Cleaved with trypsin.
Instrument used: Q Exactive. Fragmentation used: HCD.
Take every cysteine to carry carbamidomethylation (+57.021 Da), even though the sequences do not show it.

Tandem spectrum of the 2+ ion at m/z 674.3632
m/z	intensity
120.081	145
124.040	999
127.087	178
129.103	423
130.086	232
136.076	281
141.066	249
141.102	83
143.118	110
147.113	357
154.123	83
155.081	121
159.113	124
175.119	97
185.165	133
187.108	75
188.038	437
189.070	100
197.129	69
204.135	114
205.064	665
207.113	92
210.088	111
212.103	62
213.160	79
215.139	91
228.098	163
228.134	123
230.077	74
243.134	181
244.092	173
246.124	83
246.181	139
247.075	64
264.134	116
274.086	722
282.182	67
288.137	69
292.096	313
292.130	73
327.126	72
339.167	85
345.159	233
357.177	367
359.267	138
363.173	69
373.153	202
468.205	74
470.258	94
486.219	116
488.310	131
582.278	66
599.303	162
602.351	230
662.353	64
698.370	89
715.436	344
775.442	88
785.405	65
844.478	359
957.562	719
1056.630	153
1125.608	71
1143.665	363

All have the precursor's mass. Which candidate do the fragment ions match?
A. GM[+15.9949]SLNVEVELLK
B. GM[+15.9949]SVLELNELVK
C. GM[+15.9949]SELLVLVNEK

B, peptide GM[+15.9949]SVLELNELVK. A count of matched b and y ions gives 5 for A, 12 for B and 6 for C.

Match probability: 0.99
Identified fragments:
y1 147.11
y2 246.18
y3 359.27
y4 488.31
y5 602.35
y6 715.44
y7 844.48
y8 957.56
y9 1056.63
y10 1143.67
b2 205.06
b3 292.10
y1-H2O 129.10
y1-NH3 130.09
b2-CH4SO 141.07
b3-CH4SO 228.10
b3-H2O 274.09
b4-H2O 373.15
int. SV-CO 159.11
int. VL-CO 185.17
int. SV 187.11
int. VL 213.16
int. LE-CO 215.14
int. LN 228.13
int. LE 243.13
int. NE 244.09
int. ELN-H2O 339.17
int. ELN 357.18
int. LELN 470.26
int. ELNE 486.22